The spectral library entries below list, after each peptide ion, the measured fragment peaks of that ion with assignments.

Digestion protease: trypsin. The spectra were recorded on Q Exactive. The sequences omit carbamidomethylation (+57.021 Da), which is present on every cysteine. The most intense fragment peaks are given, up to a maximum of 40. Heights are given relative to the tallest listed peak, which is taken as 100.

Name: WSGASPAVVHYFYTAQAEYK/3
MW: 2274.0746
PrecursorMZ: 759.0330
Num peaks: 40
159.092 91 imm. W
169.098 16
170.061 21
171.113 14
186.125 10
199.215 8
212.103 11
233.165 8
246.124 9 a2
257.092 15
268.166 17 int PAV
285.156 39
301.130 8
310.177 27 y2
313.131 8 b3-H2O
314.114 9
356.229 15
384.224 19
499.325 19
510.258 14 y4
642.255 13
709.352 14 y6
810.401 27 y7
840.447 32
890.440 20
891.446 39
973.468 22 y8
1001.478 12 y18++
1019.483 26
1020.486 100
1051.542 16
1120.525 28 y9
1130.555 13
1132.566 22
1133.572 100
1283.600 48 y10
1420.655 79 y11
1519.717 10 y12
1786.885 19 y15
1872.904 10
Estimated confidence: 0.99

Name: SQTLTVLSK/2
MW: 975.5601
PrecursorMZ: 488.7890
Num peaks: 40
105.066 65
110.072 18
120.081 20
129.102 99 y1-H2O
130.087 17 y1-NH3
147.113 30 y1
155.118 29
169.134 18
173.129 18
175.119 22
181.061 19
185.165 55
187.144 14
197.128 19
201.124 19
203.121 17
213.160 14
215.139 21 y4-NH3++
216.099 39 b2
234.145 34 y2
235.108 15
298.176 17
314.208 9 int LTV
347.230 28 y3
389.240 8
391.196 12
397.244 18
446.297 11 y4
474.230 10
547.344 19 y5
587.313 28
651.310 11
655.351 19
684.403 9
702.342 100
761.473 23 y7
766.336 37
770.378 19
815.430 34
879.424 11
Estimated confidence: 0.99

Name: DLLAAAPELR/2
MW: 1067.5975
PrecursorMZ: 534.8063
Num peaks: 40
84.045 2 imm. E-H2O
84.081 3
86.097 52 imm. L/I
101.072 2
110.072 2
120.081 5
129.103 4
136.076 6
143.082 2 int AA
147.113 3
157.134 7 int LA-CO
175.119 11 y1
185.129 9 int LA
199.181 2
201.124 54 a2
227.103 4 int PE
229.119 46 b2
235.144 2
256.166 4 int LAA
257.653 2
258.109 2
258.144 3
271.177 3 y2-NH3
275.172 2
288.203 21 y2
300.156 2
315.178 2
340.186 3 int PEL
342.203 15 b3
371.194 2
413.241 5 b4
454.266 2
497.273 14 y4-NH3
514.299 31 y4
568.310 2 y5-NH3
585.336 30 y5
656.374 72 y6
727.411 100 y7
801.349 2
840.494 30 y8
Estimated confidence: 0.99